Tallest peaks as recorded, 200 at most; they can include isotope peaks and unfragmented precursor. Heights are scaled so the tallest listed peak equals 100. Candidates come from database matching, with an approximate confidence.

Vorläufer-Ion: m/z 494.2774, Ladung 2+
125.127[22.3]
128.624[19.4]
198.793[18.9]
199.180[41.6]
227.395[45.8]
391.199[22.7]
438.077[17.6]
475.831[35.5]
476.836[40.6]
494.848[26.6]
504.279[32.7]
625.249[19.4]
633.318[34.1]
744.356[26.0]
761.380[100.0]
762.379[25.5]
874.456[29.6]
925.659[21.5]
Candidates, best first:
1. ILQEISER: 0.65
2. ILQELSER: 0.35
Leucine and isoleucine cannot be told apart here.
Neutral mass: 986.540 Da
What each peak is under the best match:
- 199.18: a2
- 391.20: y3
- 504.28: y4
- 633.32: y5
- 744.36: y6-NH3
- 761.38: y6
- 762.38: y6 isotope
- 874.46: y7

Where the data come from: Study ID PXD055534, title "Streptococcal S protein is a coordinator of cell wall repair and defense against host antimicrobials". Organism(s): Streptococcus pneumoniae D39. Experimental condition: strain: D39; material: cell lysate; medium: C+Y medium; time: exponential phase (OD600 0.2); extract: GFP-Trap pull-down. The protease here was trypsin. MS instrument: Orbitrap Exploris 480.